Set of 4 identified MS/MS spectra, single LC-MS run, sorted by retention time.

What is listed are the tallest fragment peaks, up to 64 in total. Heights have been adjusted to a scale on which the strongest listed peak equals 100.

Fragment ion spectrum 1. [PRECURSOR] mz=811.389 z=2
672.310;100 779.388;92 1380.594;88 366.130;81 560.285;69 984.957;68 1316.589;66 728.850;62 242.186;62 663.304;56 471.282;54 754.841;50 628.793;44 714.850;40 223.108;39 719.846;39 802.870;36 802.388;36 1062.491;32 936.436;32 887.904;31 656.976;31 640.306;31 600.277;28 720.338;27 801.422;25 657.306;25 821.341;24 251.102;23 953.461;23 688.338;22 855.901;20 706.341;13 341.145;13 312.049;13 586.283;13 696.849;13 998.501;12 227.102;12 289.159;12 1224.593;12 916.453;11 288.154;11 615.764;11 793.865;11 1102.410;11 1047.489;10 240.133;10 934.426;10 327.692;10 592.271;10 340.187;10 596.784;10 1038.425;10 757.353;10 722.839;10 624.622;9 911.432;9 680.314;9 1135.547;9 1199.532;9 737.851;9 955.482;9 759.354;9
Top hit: LKGEM[Oxidation]MDLQHGSLF (confidence 85%); alternatively LKGEMM[Oxidation]DLQHGSLF (confidence 15%)
Positional isomers that this scan does not fully resolve.
Fragment annotation (first sequence): 242.186 is b2; 560.285 is y5; 600.277 is b10^2+; 628.793 is b11^2+; 663.304 is b12-H2O^2+; 672.310 is b12^2+; 688.338 is y6; 719.846 is b13-H2O^2+; 720.338 is b13-NH3^2+; 728.850 is b13^2+; 754.841 is y13^2+; 757.353 is b7-CH4SO; 779.388 is precursor-CH4SO^2+; 801.422 is y7; 802.388 is precursor-H2O^2+; 802.870 is precursor-NH3^2+; 821.341 is b7; 916.453 is y8; 934.426 is b8; 998.501 is b9-CH4SO; 1047.489 is y9; 1062.491 is b9; 1135.547 is b10-CH4SO; 1199.532 is b10; 1316.589 is y12-CH4SO; 1380.594 is y12

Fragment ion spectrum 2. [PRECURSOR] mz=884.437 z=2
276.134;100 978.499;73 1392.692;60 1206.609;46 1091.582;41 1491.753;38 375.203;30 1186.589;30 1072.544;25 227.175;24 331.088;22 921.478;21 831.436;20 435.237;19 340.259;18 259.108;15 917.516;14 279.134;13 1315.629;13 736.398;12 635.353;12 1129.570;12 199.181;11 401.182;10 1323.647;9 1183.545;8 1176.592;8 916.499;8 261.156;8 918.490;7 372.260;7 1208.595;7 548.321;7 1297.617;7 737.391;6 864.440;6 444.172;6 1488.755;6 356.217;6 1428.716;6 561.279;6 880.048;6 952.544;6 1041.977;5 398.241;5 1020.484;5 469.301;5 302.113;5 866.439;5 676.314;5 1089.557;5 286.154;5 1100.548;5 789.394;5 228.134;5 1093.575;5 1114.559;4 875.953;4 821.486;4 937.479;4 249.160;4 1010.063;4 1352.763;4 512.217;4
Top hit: FQVWDLGGQTSIRPY via the M+1 peak (confidence 90%)
Fragment annotation: 228.134 is internal-QV; 259.108 is b2-NH3; 276.134 is b2; 279.134 is y2; 286.154 is internal-VW; 302.113 is internal-WD; 375.203 is b3; 401.182 is internal-VWD; 435.237 is y3; 548.321 is y4; 561.279 is b4; 635.353 is y5; 676.314 is b5; 736.398 is y6; 789.394 is b6; 921.478 is y8; 978.499 is y9; 1091.582 is y10; 1206.609 is y11; 1315.629 is b12-NH3; 1392.692 is y12; 1488.755 is b13; 1491.753 is y13

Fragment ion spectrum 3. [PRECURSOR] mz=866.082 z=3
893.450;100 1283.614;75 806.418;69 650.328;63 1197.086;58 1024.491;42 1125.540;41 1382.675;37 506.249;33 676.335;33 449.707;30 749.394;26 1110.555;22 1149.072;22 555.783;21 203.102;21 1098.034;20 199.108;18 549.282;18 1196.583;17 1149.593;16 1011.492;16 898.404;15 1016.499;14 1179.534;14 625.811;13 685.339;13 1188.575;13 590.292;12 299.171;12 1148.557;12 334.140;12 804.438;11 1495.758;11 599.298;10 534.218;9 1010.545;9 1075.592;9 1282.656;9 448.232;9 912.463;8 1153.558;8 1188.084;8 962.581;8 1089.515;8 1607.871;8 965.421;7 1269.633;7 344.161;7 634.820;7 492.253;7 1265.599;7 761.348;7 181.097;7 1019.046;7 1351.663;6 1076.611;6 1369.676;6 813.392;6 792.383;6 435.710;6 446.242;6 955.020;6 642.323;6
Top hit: TTPTYGDLNHLVSATMSGVTTC[Carbamidomethyl]LR via the M+1 peak (confidence 90%)
Fragment annotation: 181.097 is internal-TP-H2O; 199.108 is internal-TP; 203.102 is b2; 448.232 is y3; 534.218 is internal-PTYGD; 549.282 is y4; 650.328 is y5; 749.394 is y6; 806.418 is y7; 893.450 is y8; 1016.499 is y19^2+; 1024.491 is y9; 1089.515 is y20-NH3^2+; 1098.034 is y20^2+; 1125.540 is y10; 1148.557 is y21^2+; 1188.084 is y22-H2O^2+; 1188.575 is y22-NH3^2+; 1196.583 is y11; 1197.086 is y22^2+; 1265.599 is y12-H2O; 1283.614 is y12; 1382.675 is y13; 1495.758 is y14

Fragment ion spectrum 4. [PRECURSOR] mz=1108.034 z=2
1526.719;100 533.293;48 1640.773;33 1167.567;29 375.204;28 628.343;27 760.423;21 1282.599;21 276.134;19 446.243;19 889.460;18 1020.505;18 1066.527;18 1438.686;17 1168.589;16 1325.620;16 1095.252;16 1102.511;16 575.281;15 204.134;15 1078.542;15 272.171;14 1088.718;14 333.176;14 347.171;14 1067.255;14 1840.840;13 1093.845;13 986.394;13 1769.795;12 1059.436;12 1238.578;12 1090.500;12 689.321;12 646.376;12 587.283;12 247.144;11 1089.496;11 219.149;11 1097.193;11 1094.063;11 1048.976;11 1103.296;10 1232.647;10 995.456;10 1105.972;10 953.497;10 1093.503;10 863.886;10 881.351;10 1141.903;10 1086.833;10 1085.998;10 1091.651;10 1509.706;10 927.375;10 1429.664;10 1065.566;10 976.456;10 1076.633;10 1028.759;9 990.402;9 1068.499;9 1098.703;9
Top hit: VFQAENPFDFMENISLEGK (confidence 90%)
Fragment annotation: 204.134 is y2; 219.149 is a2; 247.144 is b2; 276.134 is internal-FQ; 333.176 is y3; 347.171 is internal-FQA; 375.204 is b3; 446.243 is b4; 533.293 is y5; 575.281 is b5; 646.376 is y6; 689.321 is b6; 760.423 is y7; 889.460 is y8; 1020.505 is y9; 1167.567 is y10; 1282.599 is y11; 1429.664 is y12; 1509.706 is y13-NH3; 1526.719 is y13; 1640.773 is y14; 1769.795 is b15; 1840.840 is y16

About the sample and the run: The sample was sourced from Homo sapiens. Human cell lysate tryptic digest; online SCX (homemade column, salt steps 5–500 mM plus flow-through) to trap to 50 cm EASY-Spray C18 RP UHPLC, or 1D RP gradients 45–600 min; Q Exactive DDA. Recorded for this sample: material: cell lysate tryptic digest; method: 1D RP UHPLC-MS/MS, 360 min gradient. Peptide fragmentation: HCD.